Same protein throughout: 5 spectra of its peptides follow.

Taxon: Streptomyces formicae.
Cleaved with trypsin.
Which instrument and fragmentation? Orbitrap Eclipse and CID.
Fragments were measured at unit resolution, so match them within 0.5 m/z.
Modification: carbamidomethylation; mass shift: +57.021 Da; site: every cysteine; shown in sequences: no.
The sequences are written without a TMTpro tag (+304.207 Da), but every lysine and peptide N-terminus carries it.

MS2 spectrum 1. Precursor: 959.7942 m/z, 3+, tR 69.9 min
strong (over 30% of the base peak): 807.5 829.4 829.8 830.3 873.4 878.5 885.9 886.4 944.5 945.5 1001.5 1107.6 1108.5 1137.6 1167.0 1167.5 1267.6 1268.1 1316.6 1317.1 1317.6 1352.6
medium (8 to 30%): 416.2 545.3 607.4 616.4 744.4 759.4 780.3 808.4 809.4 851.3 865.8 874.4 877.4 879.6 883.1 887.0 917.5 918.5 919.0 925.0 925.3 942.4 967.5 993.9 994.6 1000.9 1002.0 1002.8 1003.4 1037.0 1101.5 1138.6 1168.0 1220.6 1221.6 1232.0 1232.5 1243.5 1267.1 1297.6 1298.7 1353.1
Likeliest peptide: SSGATVACVCSSDALYAEQAEAVAR
ID confidence: almost certain
Peak labels:
416.2 → y4
545.3 → y5
607.4 → b4
616.4 → y6
744.4 → y7
807.5 → b6
808.4 → b6 isotope
829.8 → b14++
873.4 → y8
874.4 → y8 isotope
878.5 → b7
879.6 → b7 isotope
885.9 → b15++
944.5 → y9
945.5 → y9 isotope
967.5 → b16++
1003.4 → b17++
1107.6 → y10
1108.5 → y10 isotope
1137.6 → b9
1138.6 → b9 isotope
1167.0 → b20++
1220.6 → y11
1221.6 → y11 isotope
1232.0 → b21++
1243.5 → y24++
1267.1 → b22++
1297.6 → b10
1317.1 → b23++

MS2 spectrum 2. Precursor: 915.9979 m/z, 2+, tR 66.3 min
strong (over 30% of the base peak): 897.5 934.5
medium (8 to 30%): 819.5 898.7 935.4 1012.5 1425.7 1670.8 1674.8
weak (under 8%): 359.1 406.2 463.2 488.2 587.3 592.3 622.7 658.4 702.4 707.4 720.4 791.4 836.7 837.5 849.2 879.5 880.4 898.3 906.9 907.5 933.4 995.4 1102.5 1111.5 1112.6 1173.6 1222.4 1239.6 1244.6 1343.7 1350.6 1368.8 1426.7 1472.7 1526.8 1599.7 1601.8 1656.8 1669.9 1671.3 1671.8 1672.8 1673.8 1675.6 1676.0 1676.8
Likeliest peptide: TGEQVDPAAAVELAR
ID confidence: almost certain
Peak labels:
406.2 → b1
463.2 → b2
587.3 → y5
592.3 → b3
658.4 → y6
702.4 → b4-H2O
720.4 → b4
819.5 → b5
879.5 → y9-H2O
897.5 → y9
934.5 → b6
935.4 → b6 isotope
1012.5 → y10
1102.5 → b8
1111.5 → y11
1112.6 → y11 isotope
1173.6 → b9
1239.6 → y12
1244.6 → b10
1343.7 → b11
1350.6 → y13-H2O
1368.8 → y13
1425.7 → y14
1426.7 → y14 isotope
1472.7 → b12
1656.8 → b14

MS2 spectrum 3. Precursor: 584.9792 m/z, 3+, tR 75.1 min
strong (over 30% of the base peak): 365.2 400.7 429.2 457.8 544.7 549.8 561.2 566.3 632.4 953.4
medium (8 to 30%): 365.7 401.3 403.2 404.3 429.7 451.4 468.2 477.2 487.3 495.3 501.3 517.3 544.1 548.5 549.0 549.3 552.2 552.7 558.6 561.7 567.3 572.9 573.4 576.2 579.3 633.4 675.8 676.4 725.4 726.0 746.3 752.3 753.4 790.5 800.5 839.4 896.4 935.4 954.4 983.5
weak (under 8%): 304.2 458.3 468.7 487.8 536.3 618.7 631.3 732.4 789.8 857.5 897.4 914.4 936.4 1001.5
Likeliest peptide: VIDPAGGSWYVER
ID confidence: almost certain
Peak labels:
304.2 → y2
365.2 → b4++
400.7 → b5++
403.2 → y3
429.2 → b6++
457.8 → b7++
477.2 → y8++
501.3 → b8++
517.3 → b2
549.3 → y4-NH3
561.2 → y10++
566.3 → y4
567.3 → y4 isotope
579.3 → parent-H2O+++
618.7 → y11++
632.4 → b3
633.4 → b3 isotope
725.4 → b11++
752.3 → y5
753.4 → y5 isotope
789.8 → b12++
800.5 → b5
839.4 → y6
857.5 → b6
896.4 → y7
897.4 → y7 isotope
914.4 → b7
935.4 → y8-H2O
953.4 → y8
954.4 → y8 isotope
983.5 → b8-H2O
1001.5 → b8

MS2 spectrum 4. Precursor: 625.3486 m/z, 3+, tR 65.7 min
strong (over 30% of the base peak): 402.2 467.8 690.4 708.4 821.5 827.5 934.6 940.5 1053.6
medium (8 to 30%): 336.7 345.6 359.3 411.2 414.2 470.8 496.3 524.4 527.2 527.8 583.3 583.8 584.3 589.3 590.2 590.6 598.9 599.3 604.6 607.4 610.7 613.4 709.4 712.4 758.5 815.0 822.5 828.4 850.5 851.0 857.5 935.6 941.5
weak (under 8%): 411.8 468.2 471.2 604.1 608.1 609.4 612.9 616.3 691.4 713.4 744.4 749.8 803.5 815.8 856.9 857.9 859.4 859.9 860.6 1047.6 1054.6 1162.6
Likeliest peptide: NTSTILIDESHLAR
ID confidence: almost certain
Peak labels:
359.3 → y3
414.2 → y7++
467.8 → b6++
470.8 → y8++
496.3 → y4
524.4 → b7++
527.2 → y9++
583.3 → y5
583.8 → y10++
589.3 → b3-H2O
607.4 → b3
690.4 → b10++ or b4-H2O
708.4 → b4
709.4 → b4 isotope
712.4 → y6
713.4 → y6 isotope
758.5 → b11++
803.5 → b5-H2O
815.0 → b12++
821.5 → b5
822.5 → b5 isotope
827.5 → y7
828.4 → y7 isotope
850.5 → b13++
934.6 → b6
935.6 → b6 isotope
940.5 → y8
941.5 → y8 isotope
1047.6 → b7
1053.6 → y9
1054.6 → y9 isotope
1162.6 → b8

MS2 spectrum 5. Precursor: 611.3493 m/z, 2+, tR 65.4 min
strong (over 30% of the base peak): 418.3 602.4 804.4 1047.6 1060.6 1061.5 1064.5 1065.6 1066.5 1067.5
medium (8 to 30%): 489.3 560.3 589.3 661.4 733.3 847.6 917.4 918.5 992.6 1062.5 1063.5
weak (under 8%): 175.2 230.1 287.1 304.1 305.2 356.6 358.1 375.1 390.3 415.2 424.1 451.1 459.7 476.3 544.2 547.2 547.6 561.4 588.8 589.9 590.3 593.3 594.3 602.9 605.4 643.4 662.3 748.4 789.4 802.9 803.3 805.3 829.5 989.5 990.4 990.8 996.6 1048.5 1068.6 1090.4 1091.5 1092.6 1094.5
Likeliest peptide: LAATWAER
ID confidence: almost certain
Peak labels:
175.2 → y1
287.1 → y2-NH3
304.1 → y2
375.1 → y3
390.3 → a1
418.3 → b1
489.3 → b2
544.2 → y4-NH3
560.3 → b3
561.4 → b3 isotope
602.4 → parent-H2O++
643.4 → b4-H2O
661.4 → b4
733.3 → y6
804.4 → y7
805.3 → y7 isotope
829.5 → b5-H2O
847.6 → b5
918.5 → b6
1047.6 → b7
1048.5 → b7 isotope

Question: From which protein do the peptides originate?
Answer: Methylmalonyl-CoA mutase (KY5_0405, A0A291Q1M1).

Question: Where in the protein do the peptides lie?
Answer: TGEQVDPAAAVELAR (193-207), NTSTILIDESHLAR (364-377), VIDPAGGSWYVER (378-390), LAATWAER (425-432), SSGATVACVCSSDALYAEQAEAVAR (546-570).

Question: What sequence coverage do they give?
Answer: Residue count: 75 covered of 615 total (12%).